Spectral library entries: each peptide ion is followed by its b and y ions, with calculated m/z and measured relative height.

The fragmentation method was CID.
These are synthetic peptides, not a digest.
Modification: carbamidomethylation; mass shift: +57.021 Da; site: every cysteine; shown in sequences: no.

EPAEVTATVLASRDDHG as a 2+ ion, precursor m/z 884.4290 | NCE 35
328.125 7 y3
427.182 12 b4
435.707 5 y8 2+
443.152 5 y4
526.251 22 b5
535.765 12 y10 2+
571.283 5 y11 2+
599.253 17 y5
621.807 10 y12 2+
627.298 12 b6
663.357 7 b13 2+
671.341 10 y13 2+
686.285 22 y6
698.336 5 b7
735.863 29 y14 2+
757.322 41 y7
771.381 24 y15 2+
778.384 2 b15 2+
799.383 12 b8
819.908 100 y16 2+
846.913 68 b16 2+
870.406 39 y8
969.475 24 y9
1011.536 5 b10
1070.522 22 y10
1082.573 5 b11
1141.560 15 y11
1242.607 34 y12
1325.706 5 b13
1341.676 5 y13
1440.733 15 b14
1555.760 5 b15

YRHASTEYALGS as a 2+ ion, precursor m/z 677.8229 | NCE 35
276.155 2 y3
320.172 2 b2
347.193 1 y4
423.199 1 b7 2+
457.231 1 b3
504.730 11 b8 2+
510.256 2 y5
528.268 4 b4
540.249 67 b9 2+
596.791 100 b10 2+
615.300 3 b5
625.302 73 b11 2+
639.298 1 y6
716.347 1 b6
845.390 7 b7
1008.453 8 b8
1035.474 3 y10
1079.490 16 b9
1192.575 2 b10

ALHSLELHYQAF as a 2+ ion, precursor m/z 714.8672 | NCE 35
237.123 2 y2
322.187 14 b3
365.182 4 y3
409.219 6 b4
451.248 6 b8 2+
510.761 1 y8 2+
522.303 8 b5
528.245 8 y4
532.780 10 b9 2+
596.809 92 b10 2+
622.807 95 y10 2+
632.328 100 b11 2+
651.346 18 b6
665.304 19 y5
679.349 5 y11 2+
764.430 16 b7
778.388 15 y6
901.489 22 b8
907.431 15 y7
1020.515 9 y8
1064.552 17 b9
1107.547 24 y9
1192.611 7 b10
1244.606 2 y10
1263.648 1 b11

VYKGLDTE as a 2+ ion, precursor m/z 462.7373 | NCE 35
148.060 11 y1
249.108 15 y2
263.139 28 b2
364.135 12 y3
389.211 5 b7 2+
391.234 4 b3
413.203 2 y7 2+
448.255 3 b4
534.241 12 y5
561.340 21 b5
662.336 100 y6
676.366 21 b6
777.414 21 b7
825.399 22 y7

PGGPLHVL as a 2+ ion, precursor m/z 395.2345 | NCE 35
132.102 1 y1
155.081 5 b2
212.103 6 b3
231.170 14 y2
280.153 77 b6 2+
289.687 3 y5 2+
309.156 3 b4
318.197 16 y6 2+
329.687 100 b7 2+
346.708 12 y7 2+
368.229 20 y3
422.240 10 b5
481.313 2 y4
559.299 30 b6
578.366 2 y5
635.388 10 y6
658.367 4 b7
692.409 16 y7

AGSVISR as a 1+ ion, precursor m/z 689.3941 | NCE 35
216.098 22 b3
262.151 33 y2
315.166 96 b4
375.235 35 y3
428.250 100 b5
474.303 33 y4
515.282 25 b6
561.336 47 y5
618.357 24 y6

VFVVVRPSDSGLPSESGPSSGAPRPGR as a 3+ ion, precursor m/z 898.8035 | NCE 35
329.193 4 y3
485.294 1 y4
491.265 2 y10 2+
500.285 2 b9 2+
519.776 3 y11 2+
563.292 14 y12 2+
582.347 2 y5
627.813 1 y13 2+
671.329 2 y14 2+
700.450 12 b6
710.406 3 y7
719.855 13 y15 2+
720.896 2 b14 2+
776.397 4 y16 2+
785.417 1 b15 2+
797.503 3 b7
804.908 4 y17 2+
828.933 1 b16 2+
848.424 100 y18 2+
857.444 2 b17 2+
884.535 3 b8
981.522 3 y10
997.980 11 y21 2+
999.562 47 b9
1021.513 3 b21 2+
1038.544 3 y11
1057.032 1 b22 2+
1086.594 1 b10
1105.558 2 b23 2+
1125.576 4 y12
1143.616 8 b11
1175.099 2 y24 2+
1183.609 13 b24 2+
1256.700 11 b12
1260.646 5 b26 2+
1438.703 2 y15
1569.827 4 b15

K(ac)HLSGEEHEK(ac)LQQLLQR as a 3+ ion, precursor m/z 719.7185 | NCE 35
303.178 7 y2
308.172 31 b2
393.235 2 y6 2+
412.201 1 b7 2+
416.262 11 y3
421.256 12 b3
480.730 7 b8 2+
508.288 3 b4
529.346 12 y4
534.830 2 y8 2+
545.252 11 b9 2+
565.309 2 b5
599.351 8 y9 2+
630.304 43 b10 2+
657.404 16 y5
667.881 10 y10 2+
686.846 22 b11 2+
694.352 17 b6
732.402 9 y11 2+
750.876 14 b12 2+
785.463 25 y6
796.923 3 y12 2+
814.905 8 b13 2+
823.394 7 b7
825.434 14 y13 2+
868.950 54 y14 2+
871.447 21 b14 2+
898.547 20 y7
925.492 100 y15 2+
927.989 16 b15 2+
960.453 8 b8
992.018 5 b16 2+
994.021 9 y16 2+
1068.652 12 y8
1089.496 3 b9
1197.695 8 y9
1372.686 2 b11

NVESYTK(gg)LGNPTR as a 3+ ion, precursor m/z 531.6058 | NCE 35
175.119 2 y1
187.113 2 y3 2+
214.119 12 b2
329.188 2 y6 2+
343.161 3 b3
373.219 11 y3
430.193 3 b4
450.257 3 y7 2+
468.725 4 b7 2+
487.262 14 y4
500.780 7 y8 2+
525.267 4 b8 2+
544.284 54 y5
553.777 69 b9 2+
582.312 7 y9 2+
593.257 2 b5
610.799 3 b10 2+
625.828 22 y10 2+
657.368 6 y6
659.325 2 b11 2+
690.349 100 y11 2+
694.304 6 b6
709.849 1 b12 2+
739.884 2 y12 2+
936.442 1 b7
1106.548 2 b9

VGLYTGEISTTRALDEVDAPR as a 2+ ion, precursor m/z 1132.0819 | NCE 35
343.209 12 y3
557.304 6 y5
571.302 6 y10 2+
591.314 2 b6
672.349 2 y12 2+
675.357 1 b13 2+
686.347 49 y6
715.865 2 y13 2+
720.356 1 b7
731.899 2 b14 2+
772.407 12 y14 2+
789.412 1 b15 2+
801.374 5 y7
833.440 3 b8
836.929 3 y15 2+
853.933 5 b16 2+
865.439 3 y16 2+
903.468 8 b17 2+
914.458 3 y8
915.963 3 y17 2+
920.472 1 b9
960.981 2 b18 2+
985.495 20 y9
996.500 3 b19 2+
997.495 4 y18 2+
1021.520 2 b10
1045.026 3 b20 2+
1054.037 6 y19 2+
1082.548 3 y20 2+
1122.568 53 b11
1242.644 1 y11
1278.669 4 b12
1343.691 2 y12
1349.706 3 b13
1430.723 3 y13
1462.790 5 b14
1543.807 1 y14
1577.817 100 b15
1706.859 8 b16
1805.928 2 b17
1920.955 84 b18
1991.992 6 b19

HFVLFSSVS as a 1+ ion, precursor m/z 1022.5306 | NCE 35
384.203 5 b3
497.287 7 b4
639.335 7 y6
644.355 24 b5
731.388 16 b6
738.403 3 y7
818.420 21 b7
917.488 100 b8

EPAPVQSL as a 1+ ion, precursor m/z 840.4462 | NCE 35
347.193 12 y3
395.193 1 b4
494.261 4 b5
543.314 100 y5
614.351 21 y6
622.320 15 b6
709.352 13 b7
711.404 2 y7

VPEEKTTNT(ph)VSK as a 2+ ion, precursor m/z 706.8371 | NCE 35
234.145 1 y2
333.213 1 y3
415.686 4 y7 2+
450.227 1 b8 2+
455.214 2 b4
514.227 6 y4
583.309 4 b5
608.776 8 y10 2+
633.784 3 b11 2+
657.303 100 y11 2+
684.356 4 b6
830.366 3 y7
899.447 9 b8